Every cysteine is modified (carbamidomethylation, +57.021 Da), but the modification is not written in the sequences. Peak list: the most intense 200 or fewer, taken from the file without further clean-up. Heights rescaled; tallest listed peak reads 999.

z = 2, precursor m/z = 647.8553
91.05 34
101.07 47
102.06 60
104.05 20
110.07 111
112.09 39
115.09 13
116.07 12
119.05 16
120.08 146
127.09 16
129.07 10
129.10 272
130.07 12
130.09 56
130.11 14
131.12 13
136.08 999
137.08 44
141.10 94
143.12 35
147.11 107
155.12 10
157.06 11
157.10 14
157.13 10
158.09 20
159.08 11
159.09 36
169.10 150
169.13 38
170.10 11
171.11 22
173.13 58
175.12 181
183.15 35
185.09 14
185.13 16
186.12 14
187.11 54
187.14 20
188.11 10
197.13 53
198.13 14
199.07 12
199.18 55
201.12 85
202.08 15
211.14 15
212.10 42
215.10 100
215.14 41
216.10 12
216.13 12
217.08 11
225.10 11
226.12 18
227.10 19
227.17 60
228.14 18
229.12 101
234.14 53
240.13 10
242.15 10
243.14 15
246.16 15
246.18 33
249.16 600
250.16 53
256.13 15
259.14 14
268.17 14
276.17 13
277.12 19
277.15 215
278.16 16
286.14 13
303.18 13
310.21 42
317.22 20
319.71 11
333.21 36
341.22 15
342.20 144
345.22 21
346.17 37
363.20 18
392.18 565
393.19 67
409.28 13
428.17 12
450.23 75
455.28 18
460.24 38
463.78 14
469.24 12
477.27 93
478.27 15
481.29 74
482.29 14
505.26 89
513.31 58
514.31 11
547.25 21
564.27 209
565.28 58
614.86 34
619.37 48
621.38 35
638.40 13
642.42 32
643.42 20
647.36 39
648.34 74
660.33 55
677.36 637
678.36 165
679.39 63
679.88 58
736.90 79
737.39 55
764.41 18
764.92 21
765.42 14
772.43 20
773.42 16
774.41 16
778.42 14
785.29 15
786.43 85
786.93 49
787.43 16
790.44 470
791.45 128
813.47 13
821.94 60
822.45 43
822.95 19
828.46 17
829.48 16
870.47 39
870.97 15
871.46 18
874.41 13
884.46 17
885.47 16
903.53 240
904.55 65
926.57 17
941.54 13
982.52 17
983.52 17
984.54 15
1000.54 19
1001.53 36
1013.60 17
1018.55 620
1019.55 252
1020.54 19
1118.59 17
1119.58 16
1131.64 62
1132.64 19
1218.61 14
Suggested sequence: YLDLIINSSTR, probability 0.99
Monoisotopic mass: 1293.6929 Da
Error: +2.5 ppm
Source protein: Lysine--tRNA ligase (DPMN_170395, A0A9D4IE83)
Location: 209-219
Taxon: Dreissena polymorpha
Measured neutral mass: 1293.696 Da
Marked peaks: 136.08 is immonium Y, 677.36 is y_6, 1018.55 is y_9, 249.16 is a_2, 392.18 is b_3, 790.44 is y_7, 1019.55 is y_9 13C, 903.53 is y_8, 277.15 is b_2, 564.27 is y_5, 175.12 is y_1, 678.36 is y_6 13C, 342.20 is int(LDL), 791.45 is y_7 13C, 229.12 is int(LD), 477.27 is a_4, 505.26 is b_4, 201.12 is int(LD-28), 450.23 is y_4, 393.19 is b_3 13C, 1131.64 is y_10, 227.17 is int(LI), 565.28 is y_5 13C, 199.18 is int(LI-28), 660.33 is y_6-17, 250.16 is a_2 13C, 137.08 is immonium Y 13C, 112.09 is immonium R-17, 346.17 is y_3-17, 1001.53 is b_9-18, 547.25 is y_5-17, 158.09 is y_1-17, 772.43 is y_7-18, 1132.64 is y_10 13C, 1000.54 is y_9-18, 228.14 is int(IN), 363.20 is y_3, 278.16 is b_2 13C, 773.42 is y_7-18 13C, 341.22 is int(IIN), 202.08 is int(NS), 478.27 is a_4 13C, 276.17 is y_2

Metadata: This one is from Dreissena polymorpha. The peptides result from digestion with trypsin. MS instrument: Q Exactive.